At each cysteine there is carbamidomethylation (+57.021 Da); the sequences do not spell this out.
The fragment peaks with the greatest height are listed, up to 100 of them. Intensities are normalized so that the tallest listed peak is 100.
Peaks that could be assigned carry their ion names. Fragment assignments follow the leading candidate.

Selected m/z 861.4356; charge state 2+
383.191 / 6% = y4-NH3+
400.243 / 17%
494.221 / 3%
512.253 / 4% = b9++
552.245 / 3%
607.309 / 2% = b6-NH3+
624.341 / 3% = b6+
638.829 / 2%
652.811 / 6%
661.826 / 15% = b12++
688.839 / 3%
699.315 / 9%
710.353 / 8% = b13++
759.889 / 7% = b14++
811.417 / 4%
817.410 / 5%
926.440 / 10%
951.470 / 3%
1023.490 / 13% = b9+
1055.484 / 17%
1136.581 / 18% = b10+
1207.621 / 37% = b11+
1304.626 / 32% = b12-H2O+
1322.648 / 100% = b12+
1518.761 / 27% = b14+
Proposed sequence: GPIENLFDHIADPVAN
How sure: 0.50
Not ruled out: GPIENLFDHLADPVAN (prob. 0.50)
I/L variants: identical fragment masses.

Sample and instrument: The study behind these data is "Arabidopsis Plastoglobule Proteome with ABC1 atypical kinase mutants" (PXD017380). Species of origin: Arabidopsis thaliana. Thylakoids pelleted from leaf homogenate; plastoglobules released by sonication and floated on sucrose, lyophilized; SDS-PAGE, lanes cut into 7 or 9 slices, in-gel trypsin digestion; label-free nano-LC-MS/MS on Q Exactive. The sample: strain: Col-0; time: 2.5 weeks growth; medium: soil, 16 hour photoperiod. Enzyme used for proteolysis: trypsin. These spectra were measured on Q Exactive.